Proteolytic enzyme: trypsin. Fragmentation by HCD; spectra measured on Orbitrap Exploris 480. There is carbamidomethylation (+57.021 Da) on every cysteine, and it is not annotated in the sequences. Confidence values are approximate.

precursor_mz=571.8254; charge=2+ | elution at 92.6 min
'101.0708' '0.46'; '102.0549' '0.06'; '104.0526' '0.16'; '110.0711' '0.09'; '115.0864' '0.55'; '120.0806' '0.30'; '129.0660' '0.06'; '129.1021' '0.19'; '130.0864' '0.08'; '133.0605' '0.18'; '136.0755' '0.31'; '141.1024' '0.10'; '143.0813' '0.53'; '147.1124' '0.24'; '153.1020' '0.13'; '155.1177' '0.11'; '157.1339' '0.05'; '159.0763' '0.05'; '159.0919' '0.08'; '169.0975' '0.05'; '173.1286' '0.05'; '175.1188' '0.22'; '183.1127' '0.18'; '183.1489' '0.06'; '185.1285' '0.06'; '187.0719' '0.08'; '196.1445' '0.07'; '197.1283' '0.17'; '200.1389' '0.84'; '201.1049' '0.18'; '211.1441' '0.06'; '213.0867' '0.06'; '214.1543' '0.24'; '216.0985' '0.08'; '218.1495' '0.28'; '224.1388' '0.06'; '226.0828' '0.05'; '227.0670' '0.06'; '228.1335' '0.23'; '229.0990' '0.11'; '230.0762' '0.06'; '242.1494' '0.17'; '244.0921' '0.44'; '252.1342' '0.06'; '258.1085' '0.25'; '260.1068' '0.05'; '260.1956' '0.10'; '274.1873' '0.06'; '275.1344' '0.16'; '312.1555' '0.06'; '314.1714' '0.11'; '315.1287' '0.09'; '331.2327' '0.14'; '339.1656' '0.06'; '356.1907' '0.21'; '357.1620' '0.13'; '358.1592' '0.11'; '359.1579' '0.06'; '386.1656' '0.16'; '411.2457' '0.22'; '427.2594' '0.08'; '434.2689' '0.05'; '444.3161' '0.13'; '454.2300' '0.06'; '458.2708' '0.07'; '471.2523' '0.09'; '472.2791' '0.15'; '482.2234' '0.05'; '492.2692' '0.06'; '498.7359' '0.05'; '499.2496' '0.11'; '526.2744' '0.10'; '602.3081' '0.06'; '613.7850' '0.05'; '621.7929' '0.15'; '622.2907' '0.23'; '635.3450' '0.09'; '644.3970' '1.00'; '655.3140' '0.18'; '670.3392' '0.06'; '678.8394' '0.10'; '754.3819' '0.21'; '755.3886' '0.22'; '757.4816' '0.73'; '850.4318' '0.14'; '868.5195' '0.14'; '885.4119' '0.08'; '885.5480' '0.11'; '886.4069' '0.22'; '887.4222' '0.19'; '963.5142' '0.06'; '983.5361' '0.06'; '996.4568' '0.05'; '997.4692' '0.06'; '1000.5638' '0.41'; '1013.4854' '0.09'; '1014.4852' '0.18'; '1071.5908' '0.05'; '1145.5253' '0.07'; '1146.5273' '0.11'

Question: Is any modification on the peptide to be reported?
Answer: No, there is none to report.

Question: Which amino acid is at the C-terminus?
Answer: That is lysine (K).

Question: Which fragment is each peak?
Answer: {"147.1124": "y(1)", "218.1495": "y(2)", "331.2327": "y(3)", "444.3161": "y(4)", "644.3970": "y(6)", "757.4816": "y(7)", "1000.5638": "y(9)", "143.0813": "b(2)", "258.1085": "b(3)", "386.1656": "b(4)", "499.2496": "b(5)", "129.1021": "y(1)-H2O", "130.0864": "y(1)-NH3", "200.1389": "y(2)-H2O", "868.5195": "y(8)-NH3", "434.2689": "y(8)-H2O 2+", "983.5361": "y(9)-NH3", "492.2692": "y(9)-NH3 2+", "482.2234": "b(5)-NH3", "115.0864": "a(2)", "471.2523": "a(5)", "314.1714": "int. LAE", "315.1287": "int. ADQ", "101.0708": "immonium Q", "102.0549": "immonium E"}

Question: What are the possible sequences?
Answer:
* AADQLAELLAK	0.99
Probably mixed in: NLQLPMQMVEDHVR, 3+, precursor 570.62. Ions: y(1) 175.1188, b(2) 228.1335, y(2) 274.1873, b(3) 356.1907, y(3) 411.2457, y(4) 526.2744, y(5) 655.3140, y(6) 754.3819, y(8) 1013.4854